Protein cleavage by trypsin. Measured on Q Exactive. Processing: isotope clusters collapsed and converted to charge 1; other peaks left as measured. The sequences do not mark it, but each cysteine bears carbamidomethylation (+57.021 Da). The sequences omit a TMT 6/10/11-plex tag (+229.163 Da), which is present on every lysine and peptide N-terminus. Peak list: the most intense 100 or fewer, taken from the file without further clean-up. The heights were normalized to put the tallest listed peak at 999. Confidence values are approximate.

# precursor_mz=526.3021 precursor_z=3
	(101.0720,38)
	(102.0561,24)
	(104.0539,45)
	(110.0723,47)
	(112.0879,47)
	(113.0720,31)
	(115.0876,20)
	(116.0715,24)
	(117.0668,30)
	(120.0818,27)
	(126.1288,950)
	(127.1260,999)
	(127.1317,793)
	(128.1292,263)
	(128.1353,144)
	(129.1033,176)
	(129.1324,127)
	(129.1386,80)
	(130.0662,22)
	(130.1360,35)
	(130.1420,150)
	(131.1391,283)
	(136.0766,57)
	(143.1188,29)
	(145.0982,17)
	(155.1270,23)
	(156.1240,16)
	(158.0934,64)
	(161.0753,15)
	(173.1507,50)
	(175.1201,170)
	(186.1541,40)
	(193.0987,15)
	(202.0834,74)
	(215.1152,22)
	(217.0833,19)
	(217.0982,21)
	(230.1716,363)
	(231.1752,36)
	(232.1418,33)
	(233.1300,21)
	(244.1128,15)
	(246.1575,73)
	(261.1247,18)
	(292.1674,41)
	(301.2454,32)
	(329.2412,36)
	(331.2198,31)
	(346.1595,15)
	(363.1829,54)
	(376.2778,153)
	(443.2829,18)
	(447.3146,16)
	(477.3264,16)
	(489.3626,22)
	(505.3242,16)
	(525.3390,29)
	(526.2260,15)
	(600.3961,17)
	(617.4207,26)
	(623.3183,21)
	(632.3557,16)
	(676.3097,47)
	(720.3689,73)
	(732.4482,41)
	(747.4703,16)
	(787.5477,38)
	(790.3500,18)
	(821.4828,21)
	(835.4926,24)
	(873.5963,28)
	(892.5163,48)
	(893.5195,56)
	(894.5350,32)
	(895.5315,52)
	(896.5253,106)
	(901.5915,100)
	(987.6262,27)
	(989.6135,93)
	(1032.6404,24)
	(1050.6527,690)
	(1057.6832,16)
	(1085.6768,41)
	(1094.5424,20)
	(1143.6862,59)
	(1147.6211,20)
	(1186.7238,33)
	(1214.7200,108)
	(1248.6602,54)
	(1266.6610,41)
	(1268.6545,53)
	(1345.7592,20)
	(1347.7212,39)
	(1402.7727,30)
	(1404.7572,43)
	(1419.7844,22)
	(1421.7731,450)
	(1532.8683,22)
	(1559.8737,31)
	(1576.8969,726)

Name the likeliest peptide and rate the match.
VTKNPSEMGR 0.99

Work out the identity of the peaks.
| m/z | ion |
|---|---|
| 127.13 | tag reporter |
| 126.13 | tag reporter |
| 127.13 | tag reporter |
| 1576.90 | precursor |
| 230.17 | intact tag |
| 131.14 | tag reporter |
| 128.13 | tag reporter |
| 175.12 | y1 |
| 130.14 | tag reporter |
| 128.14 | tag reporter |
| 129.13 | tag reporter |
| 1214.72 | b7 |
| 901.59 | b4 |
| 129.14 | tag reporter |
| 158.09 | y1-NH3 |
| 1248.66 | y9 |
| 363.18 | y3 |
| 676.31 | y6 |
| 112.09 | imm. R-NH3 |
| 104.05 | imm. M |
| 1085.68 | b6 |
| 787.55 | b3 |
| 329.24 | b1 |
| 231.18 | intact tag iso1 |
| 130.14 | tag reporter |
| 1186.72 | a7 |
| 232.14 | y2 |
| 301.25 | a1 |
| 1402.77 | b9 |
| 873.60 | a4 |
| 102.06 | imm. E |
| 215.12 | y2-NH3 |
| 1147.62 | y8 |
| 1345.76 | b8 |
| 790.35 | y7 |
| 1057.68 | a6 |
| 346.16 | y3-NH3 |

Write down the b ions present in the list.
b1, b3, b4, b6, b7, b8 and b9.

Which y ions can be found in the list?
y1, y2, y3, y6, y7, y8 and y9.

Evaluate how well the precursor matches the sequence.
m/z (calc) = 526.3009; error = +2.3 ppm.